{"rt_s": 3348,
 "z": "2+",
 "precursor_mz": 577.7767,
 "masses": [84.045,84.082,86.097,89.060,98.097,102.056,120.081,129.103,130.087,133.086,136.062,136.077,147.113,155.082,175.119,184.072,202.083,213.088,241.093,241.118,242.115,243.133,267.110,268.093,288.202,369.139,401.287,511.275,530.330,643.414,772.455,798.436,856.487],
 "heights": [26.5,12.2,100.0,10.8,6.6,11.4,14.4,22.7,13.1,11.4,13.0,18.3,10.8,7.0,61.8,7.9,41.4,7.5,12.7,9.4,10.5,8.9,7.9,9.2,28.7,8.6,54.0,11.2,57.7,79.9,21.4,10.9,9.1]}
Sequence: SNT[+79.9663]ELELLR, 65% / S[+79.9663]NTELELLR, 35%
From protein: Protein AroA(G) (aroA, P39912)
Residues: 2-10
Neutral mass: 1153.539 Da
What each peak is, assuming the first: 84.045 is immonium E-H2O | 86.097 is immonium L/I | 102.056 is immonium E | 175.119 is y1 | 184.072 is b2-H2O | 202.083 is b2 | 243.133 is int(EL) | 288.202 is y2 | 401.287 is y3 | 530.330 is y4 | 643.414 is y5 | 772.455 is y6

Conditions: The sample under study is from Bacillus subtilis. Sample details: extract: phosphopeptide enrichment. Proteins were proteolysed with trypsin. Instrument of acquisition: TripleTOF 5600.